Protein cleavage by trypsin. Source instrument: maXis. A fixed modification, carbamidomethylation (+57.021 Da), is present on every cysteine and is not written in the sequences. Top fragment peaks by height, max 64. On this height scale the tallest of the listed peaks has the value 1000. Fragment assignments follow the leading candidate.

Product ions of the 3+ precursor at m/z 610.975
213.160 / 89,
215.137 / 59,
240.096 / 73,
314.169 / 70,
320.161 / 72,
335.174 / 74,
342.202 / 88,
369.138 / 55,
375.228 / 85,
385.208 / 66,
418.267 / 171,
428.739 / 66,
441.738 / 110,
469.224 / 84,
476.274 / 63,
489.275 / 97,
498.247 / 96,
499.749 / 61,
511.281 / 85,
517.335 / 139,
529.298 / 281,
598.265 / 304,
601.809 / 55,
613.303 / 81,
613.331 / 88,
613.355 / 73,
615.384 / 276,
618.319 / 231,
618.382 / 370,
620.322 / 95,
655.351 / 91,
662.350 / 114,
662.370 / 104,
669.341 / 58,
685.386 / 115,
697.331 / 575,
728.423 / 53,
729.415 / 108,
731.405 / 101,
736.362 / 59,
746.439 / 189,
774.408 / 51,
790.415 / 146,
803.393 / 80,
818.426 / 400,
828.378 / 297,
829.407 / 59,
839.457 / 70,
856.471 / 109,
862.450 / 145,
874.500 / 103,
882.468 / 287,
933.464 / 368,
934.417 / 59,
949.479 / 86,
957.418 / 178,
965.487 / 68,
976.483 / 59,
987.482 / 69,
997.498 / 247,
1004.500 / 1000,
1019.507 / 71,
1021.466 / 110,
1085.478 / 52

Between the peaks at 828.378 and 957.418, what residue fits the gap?
The spacing comes out at 129.040. That corresponds to glutamate (E), residue mass 129.043.

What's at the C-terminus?
Lysine (K).

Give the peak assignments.
ion	m/z
y4+	418.267
y5+ +V	517.335
y6+ +T	618.382
y7+ +Q	746.439
y8+ +Q	874.500
b4+	469.224
b5+ +E	598.265
b6+ +V	697.331
b7+ +M	828.378
b8+ +E	957.418
b9+ +Q	1085.478
y7-NH3+	729.415
a6+	669.341

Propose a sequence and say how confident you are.
SMLHEVMEQQTVSIAK, secure

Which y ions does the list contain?
y4, y5, y6, y7 and y8.

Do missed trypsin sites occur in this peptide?
The peptide contains none.